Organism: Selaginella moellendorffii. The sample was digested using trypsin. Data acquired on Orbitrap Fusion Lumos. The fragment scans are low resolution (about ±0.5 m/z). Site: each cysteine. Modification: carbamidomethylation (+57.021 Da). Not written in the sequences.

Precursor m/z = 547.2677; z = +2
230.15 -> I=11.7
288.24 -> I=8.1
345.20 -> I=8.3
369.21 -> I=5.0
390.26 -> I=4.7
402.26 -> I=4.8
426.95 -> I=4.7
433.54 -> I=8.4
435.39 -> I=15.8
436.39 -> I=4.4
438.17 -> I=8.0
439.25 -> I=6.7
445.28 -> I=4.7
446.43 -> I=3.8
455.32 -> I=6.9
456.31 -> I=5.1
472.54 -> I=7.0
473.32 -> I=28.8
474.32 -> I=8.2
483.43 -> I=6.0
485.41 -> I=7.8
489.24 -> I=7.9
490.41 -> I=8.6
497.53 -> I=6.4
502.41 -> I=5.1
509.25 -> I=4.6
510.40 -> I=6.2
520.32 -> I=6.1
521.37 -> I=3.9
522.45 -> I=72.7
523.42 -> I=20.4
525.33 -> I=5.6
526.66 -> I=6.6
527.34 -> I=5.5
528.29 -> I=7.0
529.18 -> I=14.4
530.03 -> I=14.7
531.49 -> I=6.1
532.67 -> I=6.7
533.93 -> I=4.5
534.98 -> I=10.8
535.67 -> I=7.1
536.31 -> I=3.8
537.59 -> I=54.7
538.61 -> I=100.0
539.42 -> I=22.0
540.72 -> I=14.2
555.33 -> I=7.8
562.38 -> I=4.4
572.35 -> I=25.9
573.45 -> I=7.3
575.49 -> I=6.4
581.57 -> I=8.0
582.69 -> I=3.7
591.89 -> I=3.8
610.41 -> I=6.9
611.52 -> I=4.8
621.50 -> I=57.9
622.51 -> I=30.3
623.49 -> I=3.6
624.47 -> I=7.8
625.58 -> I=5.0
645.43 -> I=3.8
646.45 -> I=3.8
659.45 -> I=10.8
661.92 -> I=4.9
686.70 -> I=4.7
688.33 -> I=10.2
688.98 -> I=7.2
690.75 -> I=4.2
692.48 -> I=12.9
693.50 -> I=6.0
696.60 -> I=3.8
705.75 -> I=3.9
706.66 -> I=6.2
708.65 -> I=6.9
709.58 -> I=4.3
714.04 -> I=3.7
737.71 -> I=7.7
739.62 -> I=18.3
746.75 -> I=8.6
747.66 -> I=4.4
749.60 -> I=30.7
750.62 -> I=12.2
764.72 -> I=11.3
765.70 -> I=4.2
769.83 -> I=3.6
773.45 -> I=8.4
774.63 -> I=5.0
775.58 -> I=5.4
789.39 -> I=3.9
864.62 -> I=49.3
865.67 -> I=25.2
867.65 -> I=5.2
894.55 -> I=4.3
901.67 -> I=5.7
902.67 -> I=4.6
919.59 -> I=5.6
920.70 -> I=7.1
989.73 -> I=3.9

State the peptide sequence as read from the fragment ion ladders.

The 2+ precursor at m/z 547.2677 corresponds to a neutral mass of 1092.521 Da.

For the y series, read from the C-terminus and start from water plus a proton (19.018):
y2 288.24: +269.22 = a gap that could be L/I + R
y3 435.39: +147.15 = F
y4 522.45: +87.06 = S
y5 621.50: +99.05 = V
y6 692.48: +70.98 = A
y7 749.60: +57.12 = G
y8 864.62: +115.02 = D
Between the last y ion and the whole peptide (MH+): 228.91 = a gap that could be D + N, or K/Q + T

Reading from the N-terminal end, the b series starts at a proton (1.007):
b2 230.15: +229.14 = a gap that could be D + N, or K/Q + T
b3 345.20: +115.05 = D
b4 402.26: +57.06 = G
b5 473.32: +71.06 = A
b6 572.35: +99.03 = V
b7 659.45: +87.10 = S
b9 919.59: +260.14 = a gap that could be E + M, or F + L/I, or L/I + M(+15.99), or P + Y
From the last b ion up to MH+ less water: 155.93 = R

Given the precursor mass, the b ion at 919.59 and the y ion at 288.24 break bonds that are 113.29 apart: L/I

Reading, N- to C-terminus: (229.14 Da)DGAVSFLR (unresolved stretches are given as masses). Leu and Ile weigh the same, so both are written L.

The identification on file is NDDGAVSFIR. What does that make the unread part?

Gap 229.14 -> ND (229.070)
The whole peptide comes to 1092.520 Da, against 1092.521 measured.

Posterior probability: 99%
Assignments: 230.15: b2; 288.24: y2; 345.20: b3; 402.26: b4; 435.39: y3; 436.39: y3 13C; 455.32: b5-H2O; 473.32: b5; 474.32: b5 13C; 490.41: y9++; 522.45: y4; 523.42: y4 13C; 538.61: prec-H2O++; 555.33: b6-NH3; 572.35: b6; 573.45: b6 13C; 621.50: y5; 622.51: y5 13C; 659.45: b7; 692.48: y6; 693.50: y6 13C; 749.60: y7; 750.62: y7 13C; 789.39: b8-NH3; 864.62: y8; 865.67: y8 13C; 919.59: b9